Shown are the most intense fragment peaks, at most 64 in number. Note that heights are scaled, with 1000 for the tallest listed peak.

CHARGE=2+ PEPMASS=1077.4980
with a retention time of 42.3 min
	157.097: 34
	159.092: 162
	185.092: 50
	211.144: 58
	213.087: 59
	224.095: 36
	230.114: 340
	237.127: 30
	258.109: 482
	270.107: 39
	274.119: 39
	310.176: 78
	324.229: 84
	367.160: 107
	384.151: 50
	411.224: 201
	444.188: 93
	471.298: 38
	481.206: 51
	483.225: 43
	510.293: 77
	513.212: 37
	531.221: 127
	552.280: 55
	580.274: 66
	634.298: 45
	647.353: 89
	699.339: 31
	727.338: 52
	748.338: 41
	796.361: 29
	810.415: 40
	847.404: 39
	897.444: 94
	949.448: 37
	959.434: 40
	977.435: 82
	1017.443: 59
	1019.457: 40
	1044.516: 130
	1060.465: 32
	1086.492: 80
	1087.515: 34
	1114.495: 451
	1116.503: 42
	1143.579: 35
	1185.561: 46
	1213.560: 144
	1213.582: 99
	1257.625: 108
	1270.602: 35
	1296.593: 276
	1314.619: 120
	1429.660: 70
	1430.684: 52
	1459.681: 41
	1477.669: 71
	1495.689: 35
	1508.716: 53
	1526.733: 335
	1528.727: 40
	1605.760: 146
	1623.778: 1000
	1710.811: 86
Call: (cam)-AEWSPPGDNVFSYHVTYK
Confidence in the match: 0.70
Marked peaks:
	157.097: 34 internal SP-CO
	159.092: 162 imm W
	185.092: 50 internal SP
	211.144: 58 none
	213.087: 59 none
	224.095: 36 none
	230.114: 340 a2
	237.127: 30 none
	258.109: 482 b2
	270.107: 39 internal PGD
	274.119: 39 internal WS
	310.176: 78 y2
	324.229: 84 none
	367.160: 107 internal PPGD
	384.151: 50 internal PGDN
	411.224: 201 y3
	444.188: 93 b3
	471.298: 38 none
	481.206: 51 internal PPGDN
	483.225: 43 none
	510.293: 77 y4
	513.212: 37 b4-H2O
	531.221: 127 b4
	552.280: 55 none
	580.274: 66 internal PPGDNV
	634.298: 45 none
	647.353: 89 y5
	699.339: 31 none
	727.338: 52 none
	748.338: 41 none
	796.361: 29 none
	810.415: 40 y6
	847.404: 39 y15-NH3^2+
	897.444: 94 y7
	949.448: 37 none
	959.434: 40 none
	977.435: 82 none
	1017.443: 59 none
	1019.457: 40 none
	1044.516: 130 y8
	1060.465: 32 none
	1086.492: 80 none
	1087.515: 34 none
	1114.495: 451 none
	1116.503: 42 none
	1143.579: 35 y9
	1185.561: 46 none
	1213.560: 144 none
	1213.582: 99 none
	1257.625: 108 y10
	1270.602: 35 none
	1296.593: 276 none
	1314.619: 120 none
	1429.660: 70 none
	1430.684: 52 none
	1459.681: 41 none
	1477.669: 71 none
	1495.689: 35 none
	1508.716: 53 y13-H2O
	1526.733: 335 y13
	1528.727: 40 none
	1605.760: 146 y14-H2O
	1623.778: 1000 y14
	1710.811: 86 y15

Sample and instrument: The sample material stems from Mus musculus. Conditions of this sample: strain: C57BL/6; material: knee joint cartilage; health: osteoarthritis (anterior cruciate ligament transection). Protein cleavage by trypsin. Spectra were acquired on Q Exactive HF.